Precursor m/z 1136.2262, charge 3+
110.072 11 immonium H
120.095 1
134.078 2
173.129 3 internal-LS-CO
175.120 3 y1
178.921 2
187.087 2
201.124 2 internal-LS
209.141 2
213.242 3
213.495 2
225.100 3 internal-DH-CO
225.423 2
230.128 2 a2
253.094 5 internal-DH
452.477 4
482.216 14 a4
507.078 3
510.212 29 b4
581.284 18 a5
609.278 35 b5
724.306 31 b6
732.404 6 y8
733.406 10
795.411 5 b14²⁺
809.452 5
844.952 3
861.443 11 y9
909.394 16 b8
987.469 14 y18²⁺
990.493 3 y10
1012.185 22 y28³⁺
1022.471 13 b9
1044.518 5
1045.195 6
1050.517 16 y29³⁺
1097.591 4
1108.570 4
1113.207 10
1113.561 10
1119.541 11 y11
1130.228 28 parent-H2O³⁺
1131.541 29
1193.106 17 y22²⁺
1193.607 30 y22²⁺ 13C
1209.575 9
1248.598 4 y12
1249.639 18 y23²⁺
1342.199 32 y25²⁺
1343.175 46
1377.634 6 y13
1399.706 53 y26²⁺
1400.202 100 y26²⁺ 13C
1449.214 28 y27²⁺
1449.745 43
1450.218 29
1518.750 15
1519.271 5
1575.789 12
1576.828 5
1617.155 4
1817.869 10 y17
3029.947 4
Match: AWDHVDGQILGQLRPLTEEEEEEGAGATLSR (prob. 90%)
Modifications: none
Formula: C145H228N42O53
Precursor mass error: +3.8 ppm
Share of listed intensity explained: 68%
Source protein: Baculoviral IAP repeat-containing protein 7 (BIRC7, Q96CA5)
Location: 47-77
Order not shown by the fragments: A1-W2, G7-Q8, L10-L13, P15-E18, G24-S30

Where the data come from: The sample derives from Homo sapiens. The proteins underwent trypsin digestion. Tandem mass spectra were obtained by HCD.